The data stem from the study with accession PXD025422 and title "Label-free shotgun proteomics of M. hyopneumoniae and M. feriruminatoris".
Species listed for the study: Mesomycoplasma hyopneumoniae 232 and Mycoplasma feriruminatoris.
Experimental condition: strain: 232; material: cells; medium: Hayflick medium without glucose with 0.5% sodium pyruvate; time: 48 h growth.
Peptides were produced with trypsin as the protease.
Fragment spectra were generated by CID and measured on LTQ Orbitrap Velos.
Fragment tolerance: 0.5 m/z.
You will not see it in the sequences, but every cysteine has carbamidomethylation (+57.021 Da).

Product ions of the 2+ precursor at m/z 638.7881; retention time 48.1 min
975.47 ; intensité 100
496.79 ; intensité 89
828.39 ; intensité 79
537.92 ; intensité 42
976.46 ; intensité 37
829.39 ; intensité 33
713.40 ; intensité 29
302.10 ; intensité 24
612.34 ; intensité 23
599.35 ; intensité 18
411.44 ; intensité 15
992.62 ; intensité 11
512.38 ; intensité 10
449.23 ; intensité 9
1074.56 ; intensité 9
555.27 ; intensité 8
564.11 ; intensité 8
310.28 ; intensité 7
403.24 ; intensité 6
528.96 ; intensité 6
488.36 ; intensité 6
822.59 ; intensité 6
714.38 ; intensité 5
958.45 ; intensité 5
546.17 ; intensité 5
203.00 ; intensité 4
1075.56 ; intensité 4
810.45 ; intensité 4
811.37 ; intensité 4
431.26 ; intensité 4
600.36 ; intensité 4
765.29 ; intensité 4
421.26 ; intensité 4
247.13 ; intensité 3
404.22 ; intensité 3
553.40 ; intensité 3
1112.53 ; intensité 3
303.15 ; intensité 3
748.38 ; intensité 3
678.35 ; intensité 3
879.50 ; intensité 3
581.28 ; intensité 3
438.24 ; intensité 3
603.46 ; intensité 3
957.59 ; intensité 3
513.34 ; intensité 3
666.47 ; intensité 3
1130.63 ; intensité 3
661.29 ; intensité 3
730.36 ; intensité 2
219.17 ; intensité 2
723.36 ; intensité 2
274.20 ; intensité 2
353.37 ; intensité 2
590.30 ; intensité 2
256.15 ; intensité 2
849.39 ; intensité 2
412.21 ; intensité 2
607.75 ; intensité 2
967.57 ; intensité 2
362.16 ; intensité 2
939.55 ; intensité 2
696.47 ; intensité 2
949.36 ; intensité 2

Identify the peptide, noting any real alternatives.
SDVFDNSTTYK, 0.99

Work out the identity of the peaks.
274.20 a3, 302.10 b3, 310.28 y2, 411.44 y3, 421.26 a4, 431.26 b4-H2O, 449.23 b4, 488.36 y8++, 512.38 y4, 513.34 y4 iso1, 537.92 y9++, 546.17 b5-H2O, 581.28 y5-H2O, 599.35 y5, 600.36 y5 iso1, 661.29 b6-NH3, 678.35 b6, 696.47 y6-NH3, 713.40 y6, 714.38 y6 iso1, 748.38 b7-NH3, 765.29 b7, 810.45 y7-H2O, 828.39 y7, 829.39 y7 iso1, 849.39 b8-NH3, 949.36 b9-H2O, 958.45 y8-NH3, 967.57 b9, 975.47 y8, 976.46 y8 iso1, 1074.56 y9, 1075.56 y9 iso1, 1112.53 b10-H2O, 1130.63 b10

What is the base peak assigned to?
At m/z 975.47: y8, corresponding to the last 8 residues (FDNSTTYK), charge 1+.

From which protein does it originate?
P146 adhesin like-protein, p97 paralog (p146, Q5ZZM3, Mesomycoplasma hyopneumoniae), residues 57 to 67.